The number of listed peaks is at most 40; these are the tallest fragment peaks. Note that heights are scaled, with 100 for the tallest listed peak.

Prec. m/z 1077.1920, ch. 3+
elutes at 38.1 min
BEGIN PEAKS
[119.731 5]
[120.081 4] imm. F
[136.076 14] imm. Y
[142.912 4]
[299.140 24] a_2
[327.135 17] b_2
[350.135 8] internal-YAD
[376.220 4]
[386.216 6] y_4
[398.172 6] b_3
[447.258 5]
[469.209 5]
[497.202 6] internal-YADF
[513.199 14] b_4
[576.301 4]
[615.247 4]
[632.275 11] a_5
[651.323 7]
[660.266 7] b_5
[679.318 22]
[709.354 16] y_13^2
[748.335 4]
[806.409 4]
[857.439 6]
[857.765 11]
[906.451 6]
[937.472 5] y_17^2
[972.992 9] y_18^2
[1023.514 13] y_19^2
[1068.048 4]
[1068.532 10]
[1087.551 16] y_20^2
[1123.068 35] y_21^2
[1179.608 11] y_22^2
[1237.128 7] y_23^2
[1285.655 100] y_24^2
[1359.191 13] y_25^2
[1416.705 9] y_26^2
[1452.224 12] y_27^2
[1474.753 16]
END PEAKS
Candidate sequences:
1. YYADFPDIAQTATNQIPFYRGNPAEGGPR: 0.90
Modified residues: none; Molecular formula: C146H209N39O45; Bond coverage: 13 of 28; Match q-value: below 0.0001
Another precursor seems to contribute: GLGNAEHPTMLDELVEATGAK [z=2] - 376.22 = y_4, 447.26 = y_5, 576.30 = y_6, 679.32 = b_7, 1474.75 = y_14

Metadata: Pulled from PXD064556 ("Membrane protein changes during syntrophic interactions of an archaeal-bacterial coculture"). Species listed for the study: Nitratidesulfovibrio vulgaris str. Hildenborough and Methanococcus maripaludis S2. Recorded for this sample: treatment: monoculture; material: whole cells; medium: CCMA medium, anaerobic, 37 °C; time: stationary phase. The peptides come from proteins digested with trypsin. The measurements used Orbitrap Exploris 480 as the mass spectrometer and HCD for fragmentation.